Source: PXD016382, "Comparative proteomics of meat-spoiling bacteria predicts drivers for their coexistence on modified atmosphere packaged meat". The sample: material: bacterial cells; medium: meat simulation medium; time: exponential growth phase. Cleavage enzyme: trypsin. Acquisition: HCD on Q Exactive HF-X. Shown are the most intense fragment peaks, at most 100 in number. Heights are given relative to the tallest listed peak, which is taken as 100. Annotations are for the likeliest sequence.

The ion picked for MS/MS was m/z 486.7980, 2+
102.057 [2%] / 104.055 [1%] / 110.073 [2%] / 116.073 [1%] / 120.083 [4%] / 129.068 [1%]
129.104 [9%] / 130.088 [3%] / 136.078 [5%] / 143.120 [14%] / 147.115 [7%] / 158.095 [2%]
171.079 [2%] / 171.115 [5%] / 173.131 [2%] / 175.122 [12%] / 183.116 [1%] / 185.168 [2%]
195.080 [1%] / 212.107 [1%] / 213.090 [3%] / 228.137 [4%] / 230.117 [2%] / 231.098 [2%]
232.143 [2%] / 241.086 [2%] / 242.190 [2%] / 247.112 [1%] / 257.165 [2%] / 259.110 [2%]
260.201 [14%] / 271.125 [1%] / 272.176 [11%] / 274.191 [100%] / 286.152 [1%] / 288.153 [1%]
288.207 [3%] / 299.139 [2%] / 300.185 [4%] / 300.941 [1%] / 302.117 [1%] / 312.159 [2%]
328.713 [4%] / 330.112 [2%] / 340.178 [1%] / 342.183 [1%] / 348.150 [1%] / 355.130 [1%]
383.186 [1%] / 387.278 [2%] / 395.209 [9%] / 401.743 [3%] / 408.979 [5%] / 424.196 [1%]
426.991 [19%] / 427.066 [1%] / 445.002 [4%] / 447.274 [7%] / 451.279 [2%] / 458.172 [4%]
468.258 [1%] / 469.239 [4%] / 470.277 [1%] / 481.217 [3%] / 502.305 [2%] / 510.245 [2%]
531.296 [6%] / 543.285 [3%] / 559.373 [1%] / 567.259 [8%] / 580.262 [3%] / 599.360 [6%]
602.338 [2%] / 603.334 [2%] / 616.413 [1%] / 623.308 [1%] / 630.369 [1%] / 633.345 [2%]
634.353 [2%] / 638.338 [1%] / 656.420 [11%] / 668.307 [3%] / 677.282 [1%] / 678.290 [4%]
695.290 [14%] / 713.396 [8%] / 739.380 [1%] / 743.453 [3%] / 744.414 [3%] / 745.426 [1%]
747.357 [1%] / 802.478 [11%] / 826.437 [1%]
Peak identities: 147.115 y_1 | 260.201 y_2 | 616.413 y_5 | 802.478 y_7 | 401.743 y_7++ | 451.279 y_8++ | 171.115 b_2 | 228.137 b_3 | 713.396 b_7 | 129.104 y_1-H2O | 130.088 y_1-NH3 | 242.190 y_2-H2O | 143.120 a_2 | 102.057 immonium E
Potential peptides:
* AVGEKLDLK	99%
Modifications: none; Formula: C43H77N11O14; Monoisotopic mass: 971.5651 Da; Precursor error: +16.7 ppm; Backbone bonds with an ion: 6 of 8; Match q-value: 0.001; Protein: Amino acid ABC transporter substrate-binding protein (RAK27_16340, A0AAW9JXA4)
Likely co-fragmented peptide: MRYEDPTGDYGR, 3+, precursor 487.22. Ions: 175.122 y_1 | 232.143 y_2 | 288.153 b_2 | 395.209 y_3 | 567.259 y_5 | 580.262 b_4 | 668.307 y_6 | 695.290 b_5